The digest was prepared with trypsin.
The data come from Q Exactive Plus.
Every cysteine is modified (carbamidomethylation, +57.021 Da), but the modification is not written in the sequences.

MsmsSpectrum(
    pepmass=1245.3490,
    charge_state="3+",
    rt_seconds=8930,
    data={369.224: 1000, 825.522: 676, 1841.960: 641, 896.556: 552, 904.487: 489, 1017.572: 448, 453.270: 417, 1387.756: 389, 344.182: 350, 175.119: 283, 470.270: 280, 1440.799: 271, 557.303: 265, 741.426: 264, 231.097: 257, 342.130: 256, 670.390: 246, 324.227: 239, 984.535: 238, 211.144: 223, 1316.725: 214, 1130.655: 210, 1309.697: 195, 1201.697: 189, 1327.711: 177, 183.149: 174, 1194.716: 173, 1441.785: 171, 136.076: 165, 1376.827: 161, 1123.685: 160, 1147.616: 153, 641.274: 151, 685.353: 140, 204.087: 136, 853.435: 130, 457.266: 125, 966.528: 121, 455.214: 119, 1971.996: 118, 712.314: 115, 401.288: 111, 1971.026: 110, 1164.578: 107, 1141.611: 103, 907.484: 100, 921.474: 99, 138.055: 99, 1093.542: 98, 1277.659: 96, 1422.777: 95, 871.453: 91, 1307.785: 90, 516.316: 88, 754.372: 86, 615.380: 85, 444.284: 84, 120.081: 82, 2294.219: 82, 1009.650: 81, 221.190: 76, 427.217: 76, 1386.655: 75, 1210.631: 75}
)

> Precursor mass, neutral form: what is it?
The value is 3733.025 Da, the product of (m/z − 1.00728) and 3.

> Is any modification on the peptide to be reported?
Negative.

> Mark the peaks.
- y1+, 175.119
- y3+, 369.224
- y4+, 470.270
- y5+, 557.303
- y6+, 670.390
- y7+, 741.426
- y8+, 904.487
- y9+, 1017.572
- y10+, 1130.655
- y11+, 1201.697
- y12+, 1316.725
- y13+, 1387.756
- y17+, 1841.960
- y18+, 1971.026
- y21+, 2294.219
- y21++, 1147.616
- b2+, 231.097
- b3+, 344.182
- b4+, 457.266
- b11+, 1141.611
- b13+, 1327.711
- b14+, 1440.799
- b12-H2O+, 1210.631
- b13-H2O+, 1309.697
- b14-H2O+, 1422.777
- int LP-CO, 183.149
- int LP, 211.144
- int ILP, 324.227
- int PED, 342.130
- int EILP, 453.270
- int PEDI, 455.214
- int PEDIAD, 641.274
- Y immonium, 136.076

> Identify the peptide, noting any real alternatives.
TEILPASITSQSVIPLLEPEDIADAIIYALSTPPR (90%)